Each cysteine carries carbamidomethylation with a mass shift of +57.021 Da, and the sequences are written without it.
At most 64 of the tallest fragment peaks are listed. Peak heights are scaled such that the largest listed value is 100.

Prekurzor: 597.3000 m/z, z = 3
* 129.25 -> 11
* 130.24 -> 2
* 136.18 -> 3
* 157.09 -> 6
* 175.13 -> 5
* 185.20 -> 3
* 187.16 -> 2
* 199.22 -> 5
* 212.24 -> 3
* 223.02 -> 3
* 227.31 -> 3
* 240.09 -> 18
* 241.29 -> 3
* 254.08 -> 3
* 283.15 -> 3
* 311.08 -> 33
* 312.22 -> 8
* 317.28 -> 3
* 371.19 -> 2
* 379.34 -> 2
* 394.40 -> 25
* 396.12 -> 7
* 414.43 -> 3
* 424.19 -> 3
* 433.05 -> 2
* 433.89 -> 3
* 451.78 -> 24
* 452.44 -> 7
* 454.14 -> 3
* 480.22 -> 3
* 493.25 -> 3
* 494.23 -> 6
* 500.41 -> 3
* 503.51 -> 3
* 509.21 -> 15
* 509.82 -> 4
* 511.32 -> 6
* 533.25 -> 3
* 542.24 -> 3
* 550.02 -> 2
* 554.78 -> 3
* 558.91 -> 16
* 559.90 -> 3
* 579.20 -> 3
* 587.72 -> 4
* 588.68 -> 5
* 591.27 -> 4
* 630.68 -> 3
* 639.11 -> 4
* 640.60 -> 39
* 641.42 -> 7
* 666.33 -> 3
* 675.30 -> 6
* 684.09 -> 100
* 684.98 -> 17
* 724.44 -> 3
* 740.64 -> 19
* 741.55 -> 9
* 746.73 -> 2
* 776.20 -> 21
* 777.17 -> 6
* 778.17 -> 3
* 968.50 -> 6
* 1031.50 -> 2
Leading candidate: [Gln->pyro-Glu]-QQALSYVDDRKGEAAR
Assignment confidence: 99%
Mods: cyclisation to pyroglutamate on the N-terminus
Chemical formula: C75H120N24O27
Monoisotopic mass: 1788.8755 Da
Mass error: +1.5 ppm
Matched intensity: 63%
Bond coverage: 10 of 15
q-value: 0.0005
Precursor neutral mass: 1788.878 Da
Order taken from the database: Q1-Q2, R10-E13
Marked peaks: 136.18 = Imm-Y; 157.09 = y1-H2O; 175.13 = y1; 223.02 = b2-NH3; 240.09 = b2; 283.15 = a3; 311.08 = b3; 317.28 = y3; 394.40 = y7++; 424.19 = b4; 451.78 = y8++; 509.21 = y9++; 511.32 = b5; 558.91 = y10++; 640.60 = y11++; 684.09 = y12++; 740.64 = y13++; 776.20 = y14++

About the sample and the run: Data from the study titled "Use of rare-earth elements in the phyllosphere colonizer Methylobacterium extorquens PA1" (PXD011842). Source species: Methylorubrum extorquens PA1. Conditions of this sample: strain: PA1; material: bacterial cells; setting: in planta (Arabidopsis thaliana phyllosphere). Cleaved with trypsin. For these measurements the instrument was Orbitrap Fusion and fragmentation was done by HCD. Expect fragment mass errors of up to 0.5 m/z.